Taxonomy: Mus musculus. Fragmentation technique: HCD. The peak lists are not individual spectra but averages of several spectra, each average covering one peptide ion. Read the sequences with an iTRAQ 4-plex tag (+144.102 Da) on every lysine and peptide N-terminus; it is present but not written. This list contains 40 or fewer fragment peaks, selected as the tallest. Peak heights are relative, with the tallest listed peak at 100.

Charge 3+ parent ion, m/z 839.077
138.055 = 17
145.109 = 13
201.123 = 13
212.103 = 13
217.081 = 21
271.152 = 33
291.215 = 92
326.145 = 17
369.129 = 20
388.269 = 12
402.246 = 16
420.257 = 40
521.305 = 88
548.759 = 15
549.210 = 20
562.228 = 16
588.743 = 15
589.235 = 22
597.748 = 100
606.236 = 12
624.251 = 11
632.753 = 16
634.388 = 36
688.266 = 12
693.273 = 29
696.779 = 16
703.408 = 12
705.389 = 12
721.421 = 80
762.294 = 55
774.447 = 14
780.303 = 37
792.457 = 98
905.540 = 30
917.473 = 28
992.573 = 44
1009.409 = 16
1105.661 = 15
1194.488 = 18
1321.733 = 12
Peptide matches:
* GS(+79.97)PTGSSPNNASELSLASLTEK, 99%
Molecular formula: C96[13C]6H172N27[15N]2O42P | Cleavages seen: 13 of 21 | Protein match: Cytospin-B (Specc1, Q5SXY1) | Stretches of unproven order: G1-S2, P3-G5, S6-N9, N10-A11, S12-E13
Identified fragments:
145.109 → whole tag
201.123 → int(LS)
212.103 → int(PN)
217.081 → int(SE)
271.152 → b2-H3PO4
291.215 → y1
326.145 → int(PNN)
369.129 → b2
402.246 → y2-H2O
420.257 → y2
521.305 → y3
606.236 → b5-H2O
624.251 → b5
634.388 → y4
693.273 → b6-H2O
703.408 → y5-H2O
721.421 → y5
774.447 → y6-H2O
780.303 → b7-H2O
792.457 → y6
905.540 → y7
992.573 → y8
1009.409 → b9
1105.661 → y9
1194.488 → b11
1321.733 → y11